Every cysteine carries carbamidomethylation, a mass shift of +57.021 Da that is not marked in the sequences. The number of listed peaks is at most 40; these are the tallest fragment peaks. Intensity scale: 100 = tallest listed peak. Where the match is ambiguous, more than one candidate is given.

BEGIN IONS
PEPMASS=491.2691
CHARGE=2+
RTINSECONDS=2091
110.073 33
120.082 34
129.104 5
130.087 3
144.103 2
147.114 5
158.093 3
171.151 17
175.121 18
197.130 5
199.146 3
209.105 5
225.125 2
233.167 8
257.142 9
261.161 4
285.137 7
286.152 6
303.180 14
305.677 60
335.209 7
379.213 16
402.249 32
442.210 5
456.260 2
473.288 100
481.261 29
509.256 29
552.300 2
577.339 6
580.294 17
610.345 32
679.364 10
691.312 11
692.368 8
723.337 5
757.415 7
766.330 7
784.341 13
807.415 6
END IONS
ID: (pyro)-QLFHAVQR (very strong)
PTMs: cyclisation to pyroglutamate on the N-terminus
Theoretical neutral mass: 980.5192 Da
Explained intensity: 84%
Backbone bonds with an ion: 6 of 7
Protein: Intraflagellar transport protein 81 homolog (IFT81, Q8WYA0)
Protein positions: 232-239
Observed mass: 980.524 Da
Residues the ladder does not order: Q1-L2
Ions assigned: 110.073 is H immonium, 120.082 is F immonium, 158.093 is y1-NH3, 175.121 is y1, 197.130 is a2, 209.105 is int(HA), 225.125 is b2, 233.167 is int(LF-CO), 257.142 is int(FH-CO), 261.161 is int(LF), 285.137 is int(FH), 286.152 is y2-NH3, 303.180 is y2, 305.677 is y5++, 379.213 is y6++, 402.249 is y3, 456.260 is y4-NH3, 473.288 is y4, 481.261 is a4, 509.256 is b4, 552.300 is a5, 580.294 is b5, 610.345 is y5, 679.364 is b6, 757.415 is y6, 807.415 is b7

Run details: The sample was prepared from Homo sapiens. The technique used to fragment the peptides was HCD.